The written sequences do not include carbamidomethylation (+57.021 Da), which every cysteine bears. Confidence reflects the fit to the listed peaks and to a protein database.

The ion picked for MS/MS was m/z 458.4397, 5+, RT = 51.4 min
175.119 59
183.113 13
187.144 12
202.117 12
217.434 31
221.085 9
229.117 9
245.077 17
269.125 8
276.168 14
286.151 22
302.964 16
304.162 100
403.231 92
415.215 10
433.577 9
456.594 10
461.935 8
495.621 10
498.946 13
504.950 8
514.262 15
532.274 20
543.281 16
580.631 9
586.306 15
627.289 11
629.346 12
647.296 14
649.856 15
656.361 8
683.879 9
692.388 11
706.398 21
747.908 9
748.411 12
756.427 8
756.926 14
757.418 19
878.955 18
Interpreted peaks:
y1+ +R	175.119
y2+ +E	304.162
y3+ +V	403.231
y3++	202.117
y4+ +E	532.274
y5+ +D	647.296
b5+	543.281
b6+ +L	656.361
b7+ +T	757.418
b12++	649.856
b12+++	433.577
b13++ +L	706.398
b14++ +T	756.926
b14+++	504.950
b16++ +ED	878.955
b16+++	586.306
y2-H2O+	286.151
y4-H2O+	514.262
b2-NH3+	183.113
b14-H2O++	747.908
b14-NH3++	748.411
internal DI	229.117
internal ED	245.077
Peptide matches:
- KADIDLTKRAGELTEDEVER, 99%
Elemental formula: C95H162N28O37 | Mass error: -1.5 ppm | Share of listed intensity explained: 73% | Cleavages seen: 11 of 19 | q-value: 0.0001 | Organism: Homo sapiens | Observed mass: 2287.162 Da

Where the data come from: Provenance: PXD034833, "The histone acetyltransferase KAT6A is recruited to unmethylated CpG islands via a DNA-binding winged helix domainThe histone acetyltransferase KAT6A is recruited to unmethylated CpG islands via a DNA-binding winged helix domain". Origin (species): Homo sapiens. The protease used was trypsin. Run on Q Exactive HF, fragmented with HCD.